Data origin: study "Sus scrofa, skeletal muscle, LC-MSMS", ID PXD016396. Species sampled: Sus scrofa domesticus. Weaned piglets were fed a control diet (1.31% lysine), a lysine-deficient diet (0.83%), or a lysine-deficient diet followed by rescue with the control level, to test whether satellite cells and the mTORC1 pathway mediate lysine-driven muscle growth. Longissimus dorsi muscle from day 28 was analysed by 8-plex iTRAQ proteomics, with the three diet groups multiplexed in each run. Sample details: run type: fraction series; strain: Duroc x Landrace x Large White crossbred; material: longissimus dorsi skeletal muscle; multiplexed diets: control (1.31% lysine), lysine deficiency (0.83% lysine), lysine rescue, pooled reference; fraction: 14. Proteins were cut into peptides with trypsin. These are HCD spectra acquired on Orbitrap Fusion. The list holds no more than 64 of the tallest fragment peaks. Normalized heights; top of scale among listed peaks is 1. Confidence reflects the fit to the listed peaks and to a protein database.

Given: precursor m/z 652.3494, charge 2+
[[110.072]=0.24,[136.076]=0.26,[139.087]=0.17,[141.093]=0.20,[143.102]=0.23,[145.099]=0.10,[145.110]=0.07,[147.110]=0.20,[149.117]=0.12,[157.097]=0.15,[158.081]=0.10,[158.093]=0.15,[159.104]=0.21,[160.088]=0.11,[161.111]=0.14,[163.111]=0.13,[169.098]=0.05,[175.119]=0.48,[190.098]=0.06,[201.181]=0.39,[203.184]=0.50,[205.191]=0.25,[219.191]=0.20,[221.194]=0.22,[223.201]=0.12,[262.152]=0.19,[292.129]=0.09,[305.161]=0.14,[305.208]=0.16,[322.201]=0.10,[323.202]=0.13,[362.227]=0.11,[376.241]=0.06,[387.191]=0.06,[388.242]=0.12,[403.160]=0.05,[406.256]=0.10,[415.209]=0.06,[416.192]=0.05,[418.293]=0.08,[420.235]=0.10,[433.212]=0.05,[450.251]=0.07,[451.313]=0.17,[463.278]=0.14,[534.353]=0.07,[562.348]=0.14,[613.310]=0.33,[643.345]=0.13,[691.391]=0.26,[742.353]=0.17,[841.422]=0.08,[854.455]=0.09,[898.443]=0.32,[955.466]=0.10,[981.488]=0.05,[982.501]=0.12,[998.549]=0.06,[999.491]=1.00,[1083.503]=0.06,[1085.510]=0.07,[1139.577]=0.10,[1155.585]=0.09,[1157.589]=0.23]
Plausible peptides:
1) [iTRAQ8plex]-TGVEYQFR | 99%
Modified residues: an iTRAQ 8-plex tag on the N-terminus; Chemical formula: C52[13C]7H90N15[15N]O17; Theoretical neutral mass: 1302.6875 Da; Precursor mass error: -2.5 ppm; Matched intensity: 30%; Cleavages seen: 7 of 7; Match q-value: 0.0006; Neutral mass: 1302.684 Da
Explained peaks:
mz,ion
136.076,Imm-Y
158.093,y_1-NH3
175.119,y_1
305.161,y_2-NH3
406.256,b_1
433.212,y_3-NH3
450.251,y_3
463.278,b_2
534.353,a_3
562.348,b_3
613.310,y_4
643.345,precursor-H2O 2+
691.391,b_4
742.353,y_5
841.422,y_6
854.455,b_5
898.443,y_7
982.501,b_6